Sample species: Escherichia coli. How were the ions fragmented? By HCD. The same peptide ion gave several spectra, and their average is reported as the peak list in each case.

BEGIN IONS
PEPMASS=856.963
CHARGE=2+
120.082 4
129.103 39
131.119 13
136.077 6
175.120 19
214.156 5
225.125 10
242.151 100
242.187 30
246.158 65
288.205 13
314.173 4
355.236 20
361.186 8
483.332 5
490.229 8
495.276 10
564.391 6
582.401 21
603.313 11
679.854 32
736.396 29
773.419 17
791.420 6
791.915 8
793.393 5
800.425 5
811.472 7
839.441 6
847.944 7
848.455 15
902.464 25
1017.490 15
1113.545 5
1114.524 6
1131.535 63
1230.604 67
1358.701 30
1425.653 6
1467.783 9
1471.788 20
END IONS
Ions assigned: 175.120 = y1 +R, 246.158 = y2 +A, 361.186 = y3 +D, 490.229 = y4 +E, 603.313 = y5 +I, 773.419 = y7 +GI, 902.464 = y8 +E, 1017.490 = y9 +D, 1131.535 = y10 +N, 1230.604 = y11 +V, 1358.701 = y12 +K, 679.854 = y12++, 1471.788 = y13 +I, 736.396 = y13++, 800.425 = y14++ +Q, 242.151 = b2 +LQ, 355.236 = b3 +I, 483.332 = b4 +K, 582.401 = b5 +V, 811.472 = b7 +ND, 1467.783 = b13, 791.420 = y14-H2O++, 791.915 = y14-NH3++, 225.125 = b2-NH3, 564.391 = b5-H2O, 214.156 = a2, 848.455 = precursor-NH3++, 242.187 = internal-IK
Putative IDs:
#1 LQIKVNDEGIIEDAR, 99%
Molecular formula: C73H125N21O26; Calculated monoisotopic mass: 1711.9105 Da; Protein: Iron-sulfur cluster assembly scaffold protein IscU (iscU, P0ACD4); Location: 43-57; Taxon: Escherichia coli